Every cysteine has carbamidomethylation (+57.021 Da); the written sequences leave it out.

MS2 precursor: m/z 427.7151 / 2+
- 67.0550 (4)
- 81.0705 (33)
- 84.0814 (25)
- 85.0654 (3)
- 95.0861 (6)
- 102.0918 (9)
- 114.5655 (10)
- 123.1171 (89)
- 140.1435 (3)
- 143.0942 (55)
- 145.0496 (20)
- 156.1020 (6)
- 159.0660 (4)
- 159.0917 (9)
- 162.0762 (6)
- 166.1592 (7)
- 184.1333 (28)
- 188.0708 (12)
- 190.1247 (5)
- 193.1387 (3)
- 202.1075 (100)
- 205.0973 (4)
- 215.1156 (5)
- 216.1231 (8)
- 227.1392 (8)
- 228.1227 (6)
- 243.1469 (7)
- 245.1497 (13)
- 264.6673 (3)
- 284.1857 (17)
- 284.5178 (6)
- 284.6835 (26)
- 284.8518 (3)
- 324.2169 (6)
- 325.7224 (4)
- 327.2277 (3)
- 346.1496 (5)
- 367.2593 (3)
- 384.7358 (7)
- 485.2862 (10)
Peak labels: y1 +W (205.0973), b5-H2O (485.2862), b5-H2O²⁺ (243.1469), Imm-K-NH3 (84.0814), Imm-W (159.0917)
Ranked matches:
  KGLFGM(+15.99)W (0.60)

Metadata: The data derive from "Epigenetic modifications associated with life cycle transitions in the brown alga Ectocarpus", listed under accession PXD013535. Species: Ectocarpus siliculosus. Sample conditions: strain: Ec32; material: histones from isolated nuclei; extract: acid-extracted histones, SDS-PAGE gel band, protease digest. The enzyme used for digestion was trypsin. Spectra from Q Exactive HF-X, fragmentation method HCD.